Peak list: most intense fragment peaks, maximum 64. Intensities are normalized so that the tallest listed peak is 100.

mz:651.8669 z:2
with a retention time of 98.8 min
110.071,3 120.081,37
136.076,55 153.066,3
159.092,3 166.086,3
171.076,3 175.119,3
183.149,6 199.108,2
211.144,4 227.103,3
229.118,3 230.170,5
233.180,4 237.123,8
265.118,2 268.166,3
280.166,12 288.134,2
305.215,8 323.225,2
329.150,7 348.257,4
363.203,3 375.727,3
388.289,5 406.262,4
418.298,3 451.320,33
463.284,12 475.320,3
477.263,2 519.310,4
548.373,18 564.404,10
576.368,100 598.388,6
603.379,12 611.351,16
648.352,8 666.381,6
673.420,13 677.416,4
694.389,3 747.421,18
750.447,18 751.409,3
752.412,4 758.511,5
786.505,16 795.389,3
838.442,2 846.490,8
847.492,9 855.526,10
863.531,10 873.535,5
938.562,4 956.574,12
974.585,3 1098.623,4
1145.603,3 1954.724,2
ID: [+304.2071]-TGLPLSTYF
Chance of being right: 50%
Lower-ranked matches: [+304.2071]-TGLPISTYF 50%
Observed mass: 1301.719 Da
Matched peaks, taking the likeliest candidate: y1 +F at 166.09, y2 +Y at 329.15, b1 +[+304.2071]-T at 406.26, b2 +G at 463.28, b3 +L at 576.37, b4 +P at 673.42, b5 +L at 786.51, b6 +S at 873.54, b7 +T at 974.59, b6-H2O at 855.53, b7-H2O at 956.57, a3 at 548.37, a5 at 758.51, int LP-CO at 183.15, int LP at 211.14, int TY-CO at 237.12, int TY at 265.12, int GLP at 268.17, immonium F at 120.08, immonium Y at 136.08, intact tag at 305.22

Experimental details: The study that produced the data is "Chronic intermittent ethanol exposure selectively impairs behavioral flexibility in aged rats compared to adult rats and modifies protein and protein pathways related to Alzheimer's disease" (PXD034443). In terms of species, the sample is from Rattus norvegicus. Sample conditions: material: hippocampus; time: aged (70 weeks old at start); tmt mix: ethanol gavage and water gavage rats; fraction: 11. The proteins underwent trypsin digestion. Acquired on Q Exactive HF.